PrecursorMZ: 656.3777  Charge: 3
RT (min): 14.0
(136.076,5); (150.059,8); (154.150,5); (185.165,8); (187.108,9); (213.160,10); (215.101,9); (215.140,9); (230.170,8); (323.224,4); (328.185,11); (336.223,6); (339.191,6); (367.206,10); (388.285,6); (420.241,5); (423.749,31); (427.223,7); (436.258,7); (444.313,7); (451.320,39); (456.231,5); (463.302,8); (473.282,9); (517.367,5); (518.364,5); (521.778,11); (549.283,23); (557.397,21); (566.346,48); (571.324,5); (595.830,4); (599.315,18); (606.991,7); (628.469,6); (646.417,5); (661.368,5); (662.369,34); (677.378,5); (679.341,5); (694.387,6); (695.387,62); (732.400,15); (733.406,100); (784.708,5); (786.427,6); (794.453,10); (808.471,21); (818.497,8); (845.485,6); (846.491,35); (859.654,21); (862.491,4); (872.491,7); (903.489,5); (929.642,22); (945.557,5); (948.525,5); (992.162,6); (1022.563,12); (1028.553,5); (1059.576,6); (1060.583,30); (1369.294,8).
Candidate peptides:
- [TMTpro]-DELALVDVLEDK[TMTpro] [70%]
- [TMTpro]-DELALVDVIEDK[TMTpro] [30%]
Precursor neutral mass: 1966.111 Da
Labelled peaks (top candidate): internal-LV-CO (185.165), internal-VD-CO (187.108), internal-LV (213.160), internal-VD (215.101), internal-LVD (328.185), y3-H2O 2+ (339.191), b1 (420.241), y1 (451.320), b2 (549.283), y2 (566.346), b3 (662.369), y3-H2O (677.378), y3 (695.387), b4 (733.406), y4 (808.471), a5 (818.497), b5 (846.491), b6 (945.557), y6 (1022.563), b7 (1060.583)

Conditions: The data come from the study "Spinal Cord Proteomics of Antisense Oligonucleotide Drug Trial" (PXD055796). Sample from Homo sapiens. Sample conditions: run type: fraction series; material: spinal cord tissue; extract: high-pH reversed-phase peptide fraction; fraction: 57. The enzyme used for digestion was trypsin. Data were collected with HCD fragmentation on Orbitrap Astral.